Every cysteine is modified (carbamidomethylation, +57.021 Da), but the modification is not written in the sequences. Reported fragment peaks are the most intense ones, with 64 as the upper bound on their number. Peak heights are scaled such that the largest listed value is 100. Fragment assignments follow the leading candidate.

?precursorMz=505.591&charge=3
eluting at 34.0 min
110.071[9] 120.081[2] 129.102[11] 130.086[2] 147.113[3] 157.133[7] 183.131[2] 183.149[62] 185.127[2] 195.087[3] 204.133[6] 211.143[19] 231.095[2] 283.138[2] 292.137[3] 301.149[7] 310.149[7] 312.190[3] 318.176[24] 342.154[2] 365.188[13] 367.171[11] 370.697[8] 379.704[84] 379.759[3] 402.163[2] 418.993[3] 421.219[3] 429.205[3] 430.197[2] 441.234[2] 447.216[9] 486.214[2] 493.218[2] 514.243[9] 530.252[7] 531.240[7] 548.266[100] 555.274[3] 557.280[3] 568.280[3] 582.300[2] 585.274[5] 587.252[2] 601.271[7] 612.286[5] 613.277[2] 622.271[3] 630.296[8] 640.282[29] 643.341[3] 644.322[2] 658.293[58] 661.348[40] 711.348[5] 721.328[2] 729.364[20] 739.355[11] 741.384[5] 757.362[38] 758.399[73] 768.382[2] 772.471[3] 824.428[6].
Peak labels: 147.113: y1, 204.133: y2, 318.176: y3, 447.216: y4, 548.266: y5, 661.348: y6, 758.399: y7, 379.704: y7++, 310.149: b3, 367.171: b4, 514.243: b5, 601.271: b6, 658.293: b7, 757.362: b8, 129.102: y1-H2O, 130.086: y1-NH3, 301.149: y3-NH3, 429.205: y4-H2O, 530.252: y5-H2O, 531.240: y5-NH3, 643.341: y6-H2O, 644.322: y6-NH3, 370.697: y7-H2O++, 292.137: b3-H2O, 640.282: b7-H2O, 739.355: b8-H2O, 630.296: a7, 729.364: a8, 183.149: internal-PI-CO, 195.087: internal-HG, 211.143: internal-PI, 231.095: internal-TE, 312.190: internal-PIT, 342.154: internal-HGF, 402.163: internal-TENG, 441.234: internal-PITE, 555.274: internal-PITEN, 110.071: H immonium, 120.081: F immonium
Leading candidate: ATHGFSGVPITENGK (firm)
Calculated monoisotopic mass: 1513.7525 Da | Cleavages seen: 12 of 14 | Organism: Nasonia vitripennis

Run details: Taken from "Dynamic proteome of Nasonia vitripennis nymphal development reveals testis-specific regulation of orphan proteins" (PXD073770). The material is from Nasonia vitripennis. Protease used: trypsin. The instrument was Q Exactive HF.